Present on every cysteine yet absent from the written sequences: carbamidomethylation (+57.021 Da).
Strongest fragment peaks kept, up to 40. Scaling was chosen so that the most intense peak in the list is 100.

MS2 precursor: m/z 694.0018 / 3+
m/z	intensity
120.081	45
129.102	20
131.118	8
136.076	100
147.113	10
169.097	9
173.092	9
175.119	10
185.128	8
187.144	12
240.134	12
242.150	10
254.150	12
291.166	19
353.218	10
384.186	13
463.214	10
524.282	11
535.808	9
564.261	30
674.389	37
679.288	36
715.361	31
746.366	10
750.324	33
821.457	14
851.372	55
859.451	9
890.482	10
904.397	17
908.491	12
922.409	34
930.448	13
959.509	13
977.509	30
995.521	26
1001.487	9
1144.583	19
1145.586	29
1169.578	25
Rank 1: KLM(ox)ATLFSSYATADTGDSGK (prob. 99%)
Modified residues: oxidation on M3
Error: +0.3 ppm
Share of listed intensity explained: 66%
Bonds covered: 12 of 19
Organism: Homo sapiens
Peptide ends: one end was not made by the enzyme
Fragment assignments:
147.113  y1
291.166  y3
463.214  y5
564.261  y6
679.288  y7
750.324  y8
851.372  y9
922.409  y10
674.389  b6
821.457  b7
908.491  b8
995.521  b9
129.102  y1-H2O
904.397  y10-H2O
890.482  b8-H2O
977.509  b9-H2O
173.092  int. AT
120.081  F immonium
136.076  Y immonium

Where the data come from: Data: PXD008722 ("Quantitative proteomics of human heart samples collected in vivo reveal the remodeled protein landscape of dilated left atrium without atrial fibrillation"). The sample originates from Homo sapiens. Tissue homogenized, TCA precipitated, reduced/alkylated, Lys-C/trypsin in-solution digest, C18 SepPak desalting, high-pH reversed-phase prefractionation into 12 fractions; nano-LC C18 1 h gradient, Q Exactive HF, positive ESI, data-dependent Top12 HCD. Conditions of this sample: material: right atrium biopsy; clinical group: mitral valve regurgitation; fraction: 1. Digestion of the proteins employed trypsin. Spectra were acquired by HCD fragmentation.